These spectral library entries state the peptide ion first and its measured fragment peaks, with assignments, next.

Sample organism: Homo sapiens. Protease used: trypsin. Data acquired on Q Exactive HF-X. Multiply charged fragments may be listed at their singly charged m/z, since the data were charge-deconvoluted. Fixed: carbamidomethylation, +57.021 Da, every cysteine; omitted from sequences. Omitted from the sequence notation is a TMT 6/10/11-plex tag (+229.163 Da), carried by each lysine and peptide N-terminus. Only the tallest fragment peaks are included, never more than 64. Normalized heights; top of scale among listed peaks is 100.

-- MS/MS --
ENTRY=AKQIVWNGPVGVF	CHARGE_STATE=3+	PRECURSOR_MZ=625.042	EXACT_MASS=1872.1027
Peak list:
101.0713 [2%] imm(Q)
102.0553 [4%]
110.0716 [7%]
112.0760 [3%]
120.0812 [32%] imm(F)
136.0762 [10%]
138.0918 [3%]
155.0820 [5%] internal GP
157.0978 [6%] internal VG
159.0922 [12%] imm(W)
164.1075 [2%]
166.0869 [19%] y1
169.1342 [13%] internal PV-CO
171.0922 [2%]
175.1196 [5%]
183.1498 [2%]
195.1134 [2%]
197.1292 [5%] internal PV
207.1135 [2%]
215.1399 [2%]
224.1036 [2%]
226.1560 [2%]
230.1711 [24%] cleaved tag
248.1817 [3%]
254.1516 [7%] internal GPV
265.1547 [3%] y2
284.1041 [2%]
301.1307 [2%] internal WN
343.2554 [3%]
358.1523 [2%] internal WNG
376.2770 [10%]
456.3400 [2%]
485.8461 [5%]
543.3726 [2%]
571.3649 [2%]
658.4669 [3%] b2
693.4274 [3%]
718.4370 [2%]
758.5303 [3%] a3
786.5268 [23%] b3
871.6162 [18%] a4
899.6111 [52%] b4
971.6881 [7%]
998.6801 [100%] b5
1123.6534 [3%]
1156.7642 [7%] a6
1169.7430 [5%]
1184.7605 [27%] b6
1194.7305 [2%]
1197.7611 [3%]
1201.7866 [3%]
1270.8073 [5%] a7
1298.8035 [39%] b7
1311.8334 [5%]
1327.8309 [4%] a8
1338.8073 [11%] b8-NH3
1355.8252 [96%] b8
1368.8295 [4%]
1408.8604 [9%]
1453.8806 [3%]
1507.9309 [4%]
1524.9547 [4%]
1535.9271 [2%]
1552.9501 [3%]
Probability correct: 0.99